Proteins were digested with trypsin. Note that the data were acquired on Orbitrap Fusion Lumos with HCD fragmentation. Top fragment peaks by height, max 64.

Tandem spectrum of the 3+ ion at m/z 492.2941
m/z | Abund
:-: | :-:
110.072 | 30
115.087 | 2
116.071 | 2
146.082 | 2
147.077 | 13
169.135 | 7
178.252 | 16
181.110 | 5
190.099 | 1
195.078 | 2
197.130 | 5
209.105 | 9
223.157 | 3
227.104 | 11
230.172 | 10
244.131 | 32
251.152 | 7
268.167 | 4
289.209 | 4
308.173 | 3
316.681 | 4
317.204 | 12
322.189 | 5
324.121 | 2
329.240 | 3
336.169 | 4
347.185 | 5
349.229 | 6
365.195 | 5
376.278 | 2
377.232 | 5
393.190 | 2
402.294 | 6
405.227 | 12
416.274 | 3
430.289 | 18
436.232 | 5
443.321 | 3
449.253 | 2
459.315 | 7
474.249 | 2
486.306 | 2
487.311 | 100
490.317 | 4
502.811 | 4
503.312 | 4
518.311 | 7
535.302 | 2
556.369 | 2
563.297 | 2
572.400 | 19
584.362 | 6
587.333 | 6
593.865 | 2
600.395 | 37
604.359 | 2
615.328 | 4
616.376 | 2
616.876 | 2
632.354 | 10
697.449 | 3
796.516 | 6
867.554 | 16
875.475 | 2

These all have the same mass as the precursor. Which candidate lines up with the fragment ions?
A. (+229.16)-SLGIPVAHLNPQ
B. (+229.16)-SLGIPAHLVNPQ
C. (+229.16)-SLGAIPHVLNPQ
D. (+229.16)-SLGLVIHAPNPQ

(+229.16)-SLGIPVAHLNPQ, listed as A. Matched ions (b and y): 12 for A, 9 for B, 7 for C and 8 for D.

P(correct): 99%
Assignments: Imm-H at 110.072, y(1) at 147.077, int PV-28 at 169.135, int AH-28 at 181.110, int PV at 197.130, int AH at 209.105, int HL-28 at 223.157, y(2)-17 at 227.104, whole tag at 230.172, y(2) at 244.131, int HL at 251.152, int GIP at 268.167, a(1) at 289.209, int VAH at 308.173, b(1) at 317.204, int AHL at 322.189, int HLN at 365.195, a(2) at 402.294, int PVAH at 405.227, b(2) at 430.289, int AHLN at 436.232, a(3) at 459.315, b(3) at 487.311, b(8)^2 at 502.811, b(8)^2 M+1 at 503.312, int PVAHL at 518.311, a(4) at 572.400, b(4) at 600.395, b(10)^2 at 616.376, b(10)^2 M+1 at 616.876, int PVAHLN at 632.354, b(5) at 697.449, b(6) at 796.516, b(7) at 867.554, y(8) at 875.475